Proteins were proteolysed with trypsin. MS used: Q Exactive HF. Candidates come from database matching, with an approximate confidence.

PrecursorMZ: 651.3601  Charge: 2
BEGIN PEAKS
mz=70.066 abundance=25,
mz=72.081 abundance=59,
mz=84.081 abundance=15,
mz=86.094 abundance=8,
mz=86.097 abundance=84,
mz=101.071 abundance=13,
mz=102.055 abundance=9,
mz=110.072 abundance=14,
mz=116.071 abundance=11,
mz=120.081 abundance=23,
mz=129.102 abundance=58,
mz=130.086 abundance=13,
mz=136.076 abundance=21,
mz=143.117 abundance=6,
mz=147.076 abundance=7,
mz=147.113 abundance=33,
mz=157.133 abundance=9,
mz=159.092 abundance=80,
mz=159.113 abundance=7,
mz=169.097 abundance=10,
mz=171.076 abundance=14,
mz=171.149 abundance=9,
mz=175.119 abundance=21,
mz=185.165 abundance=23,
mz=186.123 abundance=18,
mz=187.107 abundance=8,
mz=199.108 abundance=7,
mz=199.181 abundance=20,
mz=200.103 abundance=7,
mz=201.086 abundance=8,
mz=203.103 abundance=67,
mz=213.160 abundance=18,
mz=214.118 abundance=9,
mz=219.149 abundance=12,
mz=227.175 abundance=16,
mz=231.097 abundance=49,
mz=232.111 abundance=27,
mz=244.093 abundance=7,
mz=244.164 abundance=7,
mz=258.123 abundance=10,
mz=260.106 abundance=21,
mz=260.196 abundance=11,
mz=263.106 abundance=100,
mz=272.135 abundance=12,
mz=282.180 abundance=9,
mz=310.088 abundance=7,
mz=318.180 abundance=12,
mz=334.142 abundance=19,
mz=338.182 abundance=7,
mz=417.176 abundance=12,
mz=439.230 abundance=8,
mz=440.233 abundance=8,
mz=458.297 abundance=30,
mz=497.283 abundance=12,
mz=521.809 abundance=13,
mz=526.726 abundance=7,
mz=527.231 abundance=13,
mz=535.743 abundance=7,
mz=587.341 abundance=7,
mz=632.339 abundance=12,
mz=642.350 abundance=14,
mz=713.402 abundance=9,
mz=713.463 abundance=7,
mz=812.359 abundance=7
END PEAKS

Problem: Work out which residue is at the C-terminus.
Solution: The residue is lysine (K).

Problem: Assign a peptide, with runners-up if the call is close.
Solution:
* C[+57.0215]VKDVLEPTIK: 99%

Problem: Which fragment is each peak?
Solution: 70.066 P immonium; 72.081 V immonium; 84.081 K-NH3 immonium; 86.097 L/I immonium; 102.055 E immonium; 129.102 y_1-H2O; 130.086 y_1-NH3; 147.113 y_1; 232.111 a_2; 260.106 b_2; 260.196 y_2; 458.297 y_4; 521.809 y_9^2+; 587.341 y_5; 642.350 parent-H2O^2+

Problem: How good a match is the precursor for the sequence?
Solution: -0.3 ppm, based on a calculated m/z of 651.3603.